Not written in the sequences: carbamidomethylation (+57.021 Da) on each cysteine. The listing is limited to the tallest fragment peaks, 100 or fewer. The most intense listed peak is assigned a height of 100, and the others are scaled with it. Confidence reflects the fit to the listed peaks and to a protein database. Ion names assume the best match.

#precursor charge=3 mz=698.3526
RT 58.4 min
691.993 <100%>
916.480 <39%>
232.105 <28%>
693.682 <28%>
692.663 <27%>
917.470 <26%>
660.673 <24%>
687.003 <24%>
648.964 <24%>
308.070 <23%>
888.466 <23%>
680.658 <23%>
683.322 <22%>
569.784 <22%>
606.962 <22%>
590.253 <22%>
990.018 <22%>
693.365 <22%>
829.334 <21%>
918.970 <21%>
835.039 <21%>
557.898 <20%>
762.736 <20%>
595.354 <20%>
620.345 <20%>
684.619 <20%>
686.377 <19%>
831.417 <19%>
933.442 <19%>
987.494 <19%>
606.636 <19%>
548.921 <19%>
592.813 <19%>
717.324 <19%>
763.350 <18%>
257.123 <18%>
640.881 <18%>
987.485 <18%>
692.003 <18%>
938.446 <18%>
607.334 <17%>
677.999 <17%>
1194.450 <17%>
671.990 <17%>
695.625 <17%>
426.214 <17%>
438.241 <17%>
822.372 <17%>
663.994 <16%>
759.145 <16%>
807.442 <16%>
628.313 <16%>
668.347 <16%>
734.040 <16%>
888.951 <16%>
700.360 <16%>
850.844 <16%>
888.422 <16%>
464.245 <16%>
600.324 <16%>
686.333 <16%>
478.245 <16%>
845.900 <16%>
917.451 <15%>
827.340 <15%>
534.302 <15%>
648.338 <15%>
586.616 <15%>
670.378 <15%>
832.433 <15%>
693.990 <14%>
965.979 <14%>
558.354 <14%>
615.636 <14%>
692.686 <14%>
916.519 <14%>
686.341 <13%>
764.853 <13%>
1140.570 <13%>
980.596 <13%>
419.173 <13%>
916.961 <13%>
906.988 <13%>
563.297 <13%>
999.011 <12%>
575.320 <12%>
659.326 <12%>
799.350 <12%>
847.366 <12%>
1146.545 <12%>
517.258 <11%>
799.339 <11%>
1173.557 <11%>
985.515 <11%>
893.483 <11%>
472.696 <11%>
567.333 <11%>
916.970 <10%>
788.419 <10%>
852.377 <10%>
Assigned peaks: {"569.784": "y10^2", "831.417": "y14^2", "916.480": "y16^2 +GL", "990.018": "y17^2 +F", "478.245": "b8^2", "648.338": "b11^2 +INL", "686.341": "y12-17^2", "938.446": "b8-17", "668.347": "b12-17^2", "692.686": "prec-17^3"}
Rank 1: NFGLSWHIINLGTYTNDK, probability 90%
Modified residues: none
Monoisotopic mass: 2092.0378 Da
Share of listed intensity explained: 11%
Cleavages seen: 5 of 17
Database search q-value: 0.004
Protein: GTP 3',8-cyclase (NEF87_000832, A0ABY6HNS9)
Organism: Candidatus Lokiarchaeum

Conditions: Sample source (organism): Candidatus Lokiarchaeum ossiferum. Conditions of this sample: material: formaldehyde-crosslinked cell lysate; treatment: IgG beads (control); extract: immunoprecipitation, on-bead digest. Proteins were digested with trypsin. Acquisition instrument: timsTOF HT.